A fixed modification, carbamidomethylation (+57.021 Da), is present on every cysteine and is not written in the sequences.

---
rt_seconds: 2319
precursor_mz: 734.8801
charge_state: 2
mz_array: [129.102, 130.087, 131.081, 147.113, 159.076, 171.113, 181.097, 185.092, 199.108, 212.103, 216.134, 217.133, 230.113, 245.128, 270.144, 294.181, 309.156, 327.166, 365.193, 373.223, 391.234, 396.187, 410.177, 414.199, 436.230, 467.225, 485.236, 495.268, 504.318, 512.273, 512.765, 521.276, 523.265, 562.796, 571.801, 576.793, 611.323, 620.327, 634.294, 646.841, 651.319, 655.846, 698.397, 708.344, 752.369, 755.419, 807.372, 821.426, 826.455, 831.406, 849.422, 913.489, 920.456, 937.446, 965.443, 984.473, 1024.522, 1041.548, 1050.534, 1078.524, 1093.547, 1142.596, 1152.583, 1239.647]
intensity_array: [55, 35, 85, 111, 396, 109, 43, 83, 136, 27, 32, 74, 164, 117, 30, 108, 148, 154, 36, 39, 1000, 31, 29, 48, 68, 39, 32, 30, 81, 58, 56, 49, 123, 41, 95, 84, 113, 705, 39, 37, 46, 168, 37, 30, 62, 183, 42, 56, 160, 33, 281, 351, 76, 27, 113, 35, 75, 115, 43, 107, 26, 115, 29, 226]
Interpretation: SAAPTQSAGGHIPFK 99%
Modified residues: none
Elemental formula: C65H101N19O20
Monoisotopic mass: 1467.7470 Da
Protein match: Cytoplasm protein (A0A0F7SJK3)
Residues: 359-373
Organism: Phaffia rhodozyma
Measured neutral mass: 1467.746 Da
Fragment assignments:
129.102: y_1-18
130.087: y_1-17
131.081: a_2
147.113: y_1
159.076: b_2
171.113: int PT-28
181.097: int PT-18
199.108: int PT
212.103: b_3-18
217.133: int PF-28
230.113: b_3
245.128: int PF
270.144: int APT
294.181: y_2
309.156: b_4-18
327.166: b_4
365.193: int GGHI
373.223: y_3-18
391.234: y_3
414.199: int PTQS
485.236: int PTQSA
495.268: int HIPF
504.318: y_4
512.273: y_10-18^2
512.765: y_10-17^2
521.276: y_10^2
562.796: y_11-18^2
571.801: y_11^2
611.323: y_12-18^2
620.327: y_12^2
646.841: y_13-18^2
655.846: y_13^2
698.397: y_6
755.419: y_7
826.455: y_8
913.489: y_9
937.446: a_11
965.443: b_11
1024.522: y_10-17
1041.548: y_10
1050.534: a_12
1078.524: b_12
1142.596: y_11
1239.647: y_12

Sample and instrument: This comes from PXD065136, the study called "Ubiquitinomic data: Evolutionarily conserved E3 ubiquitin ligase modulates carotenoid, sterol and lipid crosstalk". Biological source: Phaffia rhodozyma. Sample conditions: strain: CBS 6938; material: cells; time: 12 h culture; extract: K-ε-GG ubiquitin remnant peptide enrichment. Digest: trypsin. Instrument: Q Exactive HF-X, HCD.